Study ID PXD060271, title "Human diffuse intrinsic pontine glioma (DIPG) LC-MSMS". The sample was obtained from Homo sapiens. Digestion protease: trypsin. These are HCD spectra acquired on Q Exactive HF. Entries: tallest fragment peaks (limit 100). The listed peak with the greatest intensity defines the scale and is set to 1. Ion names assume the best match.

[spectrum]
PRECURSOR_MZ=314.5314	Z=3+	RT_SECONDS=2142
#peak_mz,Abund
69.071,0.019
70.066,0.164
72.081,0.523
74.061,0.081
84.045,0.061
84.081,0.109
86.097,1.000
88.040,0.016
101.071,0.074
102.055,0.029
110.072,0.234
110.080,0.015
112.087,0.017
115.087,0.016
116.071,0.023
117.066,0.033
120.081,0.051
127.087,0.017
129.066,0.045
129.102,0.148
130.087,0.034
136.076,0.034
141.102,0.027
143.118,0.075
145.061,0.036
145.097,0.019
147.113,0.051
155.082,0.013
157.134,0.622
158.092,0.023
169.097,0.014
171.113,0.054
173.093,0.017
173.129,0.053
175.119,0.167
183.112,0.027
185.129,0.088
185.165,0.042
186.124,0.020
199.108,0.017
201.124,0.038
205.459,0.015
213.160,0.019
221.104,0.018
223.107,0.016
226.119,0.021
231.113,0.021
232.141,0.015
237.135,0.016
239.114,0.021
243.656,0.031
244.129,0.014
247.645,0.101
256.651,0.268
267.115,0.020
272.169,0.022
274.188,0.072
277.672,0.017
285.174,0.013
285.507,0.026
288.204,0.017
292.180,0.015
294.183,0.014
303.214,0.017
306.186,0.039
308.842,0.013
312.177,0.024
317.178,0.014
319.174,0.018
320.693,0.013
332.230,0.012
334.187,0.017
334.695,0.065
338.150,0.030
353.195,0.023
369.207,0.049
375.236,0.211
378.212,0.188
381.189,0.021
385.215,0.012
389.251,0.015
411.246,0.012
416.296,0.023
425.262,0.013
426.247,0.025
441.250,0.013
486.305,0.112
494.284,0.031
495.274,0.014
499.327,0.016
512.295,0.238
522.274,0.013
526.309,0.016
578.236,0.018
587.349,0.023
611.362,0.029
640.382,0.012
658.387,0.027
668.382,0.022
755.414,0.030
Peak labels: Imm-L/I at 86.10; a2 at 157.13; Imm-V at 72.08; Imm-P at 70.07; y1-H2O at 129.10; y4 at 486.31; Imm-K-NH3 at 84.08; b2 at 185.13; y1(2+) at 74.06; internal-VA-CO at 143.12; internal-VA at 171.11; y1 at 147.11; internal-LV-CO at 185.17; y1-NH3 at 130.09; y4(2+) at 243.66; y6 at 658.39; y5 at 587.35; internal-LV at 213.16; internal-AT-CO at 145.10; internal-AT at 173.09; internal-PG-CO at 127.09; internal-TP at 199.11; y3 at 389.25; y5(2+) at 294.18; y5-H2O(2+) at 285.17; y6-H2O(2+) at 320.69; internal-PG at 155.08; y2 at 332.23; y6-H2O at 640.38
Assignment: ALVATPGK(+57.02)K (prob. 75%)
Precursor neutral mass: 940.572 Da